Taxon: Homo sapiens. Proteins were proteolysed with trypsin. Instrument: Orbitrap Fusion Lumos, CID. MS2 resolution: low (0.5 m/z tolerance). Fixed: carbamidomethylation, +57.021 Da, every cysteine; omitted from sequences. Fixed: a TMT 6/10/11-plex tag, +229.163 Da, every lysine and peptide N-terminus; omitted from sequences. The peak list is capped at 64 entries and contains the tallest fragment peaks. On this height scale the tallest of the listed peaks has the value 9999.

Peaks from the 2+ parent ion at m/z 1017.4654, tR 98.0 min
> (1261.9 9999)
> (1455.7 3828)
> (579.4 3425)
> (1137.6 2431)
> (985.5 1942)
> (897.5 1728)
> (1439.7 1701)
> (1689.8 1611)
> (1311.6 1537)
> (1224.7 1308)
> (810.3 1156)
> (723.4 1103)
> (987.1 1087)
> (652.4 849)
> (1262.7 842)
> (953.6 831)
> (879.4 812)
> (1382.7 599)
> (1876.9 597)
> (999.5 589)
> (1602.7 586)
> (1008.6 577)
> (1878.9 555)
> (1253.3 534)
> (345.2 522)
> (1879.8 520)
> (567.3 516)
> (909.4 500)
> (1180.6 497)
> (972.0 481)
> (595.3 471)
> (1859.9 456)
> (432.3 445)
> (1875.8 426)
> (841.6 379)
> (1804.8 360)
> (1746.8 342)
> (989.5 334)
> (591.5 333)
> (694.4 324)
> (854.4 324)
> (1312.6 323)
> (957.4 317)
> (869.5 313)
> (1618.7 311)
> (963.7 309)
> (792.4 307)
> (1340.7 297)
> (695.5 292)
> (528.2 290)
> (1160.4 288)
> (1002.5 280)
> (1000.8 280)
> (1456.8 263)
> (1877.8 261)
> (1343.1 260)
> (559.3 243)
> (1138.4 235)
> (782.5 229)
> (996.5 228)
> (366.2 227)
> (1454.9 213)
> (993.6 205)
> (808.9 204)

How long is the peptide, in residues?
Residue count: 15.

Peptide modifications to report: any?
No modification to report.

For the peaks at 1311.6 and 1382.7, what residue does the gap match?
Observed 71.1, residue mass 71.0, matched to alanine (A).

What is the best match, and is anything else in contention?
DSYGASSPWCDYQLR [high]

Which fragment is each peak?
b(1) 345.2
b(2) 432.3
a(3) 567.3
y(4) 579.4
b(3) 595.3
b(4) 652.4
y(5) 694.4
b(5) 723.4
a(6) 782.5
b(6)-H2O 792.4
b(6) 810.3
y(6) 854.4
a(7) 869.5
b(7)-H2O 879.4
b(7) 897.5
precursor-H2O^2 1008.6
y(8) 1137.6
y(8)+i 1138.4
b(9) 1180.6
y(9) 1224.7
y(10) 1311.6
b(10) 1340.7
y(11) 1382.7
y(12) 1439.7
b(11) 1455.7
b(11)+i 1456.8
y(13) 1602.7
b(12) 1618.7
y(14) 1689.8
b(13) 1746.8
b(14) 1859.9

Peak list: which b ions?
b1, b2, b3, b4, b5, b6, b7, b9, b10, b11, b12, b13 and b14.